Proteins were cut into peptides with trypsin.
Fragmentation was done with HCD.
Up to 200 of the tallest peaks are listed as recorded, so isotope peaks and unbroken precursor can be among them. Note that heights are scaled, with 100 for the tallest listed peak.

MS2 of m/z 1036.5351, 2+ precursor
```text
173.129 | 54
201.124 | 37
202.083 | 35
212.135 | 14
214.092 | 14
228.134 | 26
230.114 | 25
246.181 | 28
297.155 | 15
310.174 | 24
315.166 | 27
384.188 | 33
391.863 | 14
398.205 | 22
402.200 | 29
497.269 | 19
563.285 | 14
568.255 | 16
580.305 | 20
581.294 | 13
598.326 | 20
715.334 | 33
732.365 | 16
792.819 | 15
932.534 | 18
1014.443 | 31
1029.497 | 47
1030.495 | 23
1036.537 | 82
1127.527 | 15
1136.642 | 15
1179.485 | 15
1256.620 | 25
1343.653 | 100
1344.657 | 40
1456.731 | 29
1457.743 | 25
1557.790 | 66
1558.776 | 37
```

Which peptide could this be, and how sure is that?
{"SINSLTISNINSLFEEYK": "99%"}

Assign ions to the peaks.
173.129: a2
201.124: b2
202.083: int. NS
228.134: int. IN
297.155: b3-H2O
310.174: y2
315.166: b3
384.188: b4-H2O
402.200: b4
497.269: b5-H2O
563.285: y9-NH3++
568.255: y4
598.326: b6-H2O
715.334: y5
1029.497: y8
1030.495: y8 13C
1036.537: precursor++
1256.620: y10
1343.653: y11
1344.657: y11 13C
1456.731: y12
1457.743: y12 13C
1557.790: y13

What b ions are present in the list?
b2, b3 and b4.

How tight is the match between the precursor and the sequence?
The theoretical m/z is 1036.5310, which gives an error of +4.0 ppm.

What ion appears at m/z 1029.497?
It is y8 at m/z 1029.497: the last 8 residues (NSLFEEYK), charge 1+.